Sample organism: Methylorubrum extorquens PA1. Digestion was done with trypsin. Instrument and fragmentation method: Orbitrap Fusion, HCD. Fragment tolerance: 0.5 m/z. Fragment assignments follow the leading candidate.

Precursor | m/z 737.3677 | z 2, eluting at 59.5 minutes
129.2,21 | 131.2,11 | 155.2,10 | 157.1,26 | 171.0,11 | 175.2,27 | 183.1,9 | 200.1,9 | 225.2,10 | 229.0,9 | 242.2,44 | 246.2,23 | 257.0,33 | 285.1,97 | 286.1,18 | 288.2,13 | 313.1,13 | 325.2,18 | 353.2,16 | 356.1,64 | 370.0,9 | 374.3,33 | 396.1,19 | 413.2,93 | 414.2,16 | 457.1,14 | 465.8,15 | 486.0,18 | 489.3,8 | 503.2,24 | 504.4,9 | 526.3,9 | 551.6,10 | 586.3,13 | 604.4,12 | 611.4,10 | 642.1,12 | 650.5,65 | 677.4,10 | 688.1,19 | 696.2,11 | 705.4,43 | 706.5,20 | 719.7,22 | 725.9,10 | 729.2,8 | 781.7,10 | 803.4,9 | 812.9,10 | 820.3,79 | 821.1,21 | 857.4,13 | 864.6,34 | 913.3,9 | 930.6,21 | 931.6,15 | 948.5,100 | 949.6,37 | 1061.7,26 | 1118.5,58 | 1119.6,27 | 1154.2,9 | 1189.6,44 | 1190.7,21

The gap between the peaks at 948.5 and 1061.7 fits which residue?
gap=113.2; residue=leucine or isoleucine (L/I); residue mass=113.1

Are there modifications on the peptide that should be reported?
Modified: yes (carbamylation on the N-terminus).

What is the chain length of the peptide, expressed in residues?
The peptide is 13 residues long.

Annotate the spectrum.
175.2: y1 +R, 246.2: y2 +A, 374.3: y3 +Q, 503.2: y4 +E, 604.4: y5 +T, 705.4: y6 +T, 353.2: y6^2+, 820.3: y7 +D, 948.5: y8 +Q, 1061.7: y9 +L, 1118.5: y10 +G, 1189.6: y11 +A, 157.1: b1 +[+43.0058]-L, 285.1: b2 +Q, 356.1: b3 +A, 413.2: b4 +G, 526.3: b5 +L, 803.4: y7-NH3, 396.1: b4-NH3, 129.2: a1, 586.3: y5-H2O or y11-H2O^2+, 414.2: b4 M+1, 504.4: y4 M+1, 706.5: y6 M+1, 821.1: y7 M+1, 949.6: y8 M+1, 1119.6: y10 M+1, 1190.7: y11 M+1

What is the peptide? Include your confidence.
1. [+43.0058]-LQAGLQDTTEQAR: high

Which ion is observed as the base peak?
The peak at m/z 948.5 is the ion y8, which here means the last 8 residues (QDTTEQAR), charge 1+.

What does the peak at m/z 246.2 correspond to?
That's y2 at m/z 246.2, in other words the last 2 residues (AR), charge 1+.

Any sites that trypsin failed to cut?
The peptide contains none.